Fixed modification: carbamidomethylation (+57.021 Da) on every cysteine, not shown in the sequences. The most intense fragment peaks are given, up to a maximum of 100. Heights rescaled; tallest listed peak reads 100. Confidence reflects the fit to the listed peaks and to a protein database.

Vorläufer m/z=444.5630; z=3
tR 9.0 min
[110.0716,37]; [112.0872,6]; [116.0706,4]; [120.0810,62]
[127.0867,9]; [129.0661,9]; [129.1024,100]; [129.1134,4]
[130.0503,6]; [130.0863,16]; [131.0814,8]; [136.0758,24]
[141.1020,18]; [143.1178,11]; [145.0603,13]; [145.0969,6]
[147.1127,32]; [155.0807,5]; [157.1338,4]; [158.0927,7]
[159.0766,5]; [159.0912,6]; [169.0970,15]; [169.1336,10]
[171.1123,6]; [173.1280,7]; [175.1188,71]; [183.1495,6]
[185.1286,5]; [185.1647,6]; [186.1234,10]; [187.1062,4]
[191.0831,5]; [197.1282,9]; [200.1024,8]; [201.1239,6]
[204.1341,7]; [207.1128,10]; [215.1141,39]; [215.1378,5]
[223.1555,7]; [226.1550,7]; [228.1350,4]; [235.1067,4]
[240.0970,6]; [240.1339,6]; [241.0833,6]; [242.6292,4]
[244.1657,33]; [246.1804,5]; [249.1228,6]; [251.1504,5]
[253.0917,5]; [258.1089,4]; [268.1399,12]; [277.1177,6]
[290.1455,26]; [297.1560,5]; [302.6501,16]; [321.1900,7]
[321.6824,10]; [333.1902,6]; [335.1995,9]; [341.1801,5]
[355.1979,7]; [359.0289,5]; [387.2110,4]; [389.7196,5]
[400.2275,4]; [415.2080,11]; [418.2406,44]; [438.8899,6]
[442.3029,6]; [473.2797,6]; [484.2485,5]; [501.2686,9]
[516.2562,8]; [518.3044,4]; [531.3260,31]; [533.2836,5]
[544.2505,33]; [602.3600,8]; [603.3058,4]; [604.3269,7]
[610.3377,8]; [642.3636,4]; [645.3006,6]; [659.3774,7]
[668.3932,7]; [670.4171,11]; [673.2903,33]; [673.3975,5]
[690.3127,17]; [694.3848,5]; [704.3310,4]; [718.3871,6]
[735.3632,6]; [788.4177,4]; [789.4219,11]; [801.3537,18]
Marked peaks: 175.1188 y1 +R | 290.1455 y2 +D | 418.2406 y3 +K | 531.3260 y4 +L | 659.3774 y5 +Q | 788.4177 y6 +E | 268.1399 b2 +[Gln->pyro-Glu]-QR | 415.2080 b3 +F | 544.2505 b4 +E | 673.2903 b5 +E | 801.3537 b6 +Q | 158.0927 y1-NH3 | 400.2275 y3-H2O | 321.1900 y5-H2O^2 | 321.6824 y5-NH3^2 | 387.2110 a3 | 516.2562 a4 | 645.3006 a5 | 438.8899 precursor-NH3^3 | 112.0872 Imm-R-NH3 | 120.0810 Imm-F | 129.1134 Imm-R
Assignment: [Gln->pyro-Glu]-QRFEEQLKDR [firm]
Elemental formula: C57H90N18O19
Theoretical neutral mass: 1330.6630 Da
Error: +3.2 ppm
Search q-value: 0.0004
From protein: Lysine--tRNA ligase (LOC100844748, I1GQJ1)
Order taken from the database: Q1-R2

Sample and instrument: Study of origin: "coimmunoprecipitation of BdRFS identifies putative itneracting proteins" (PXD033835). The sample analysed here came from Brachypodium distachyon. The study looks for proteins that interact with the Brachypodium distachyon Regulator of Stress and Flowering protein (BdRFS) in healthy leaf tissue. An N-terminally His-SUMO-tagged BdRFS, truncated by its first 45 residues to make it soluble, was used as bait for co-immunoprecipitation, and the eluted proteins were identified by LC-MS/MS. Experimental condition: material: leaf; health: healthy; extract: co-immunoprecipitation eluate, in-gel trypsin digest. Enzyme used for proteolysis: trypsin. The peptide ions were fragmented by HCD; the mass spectrometer was Q Exactive HF.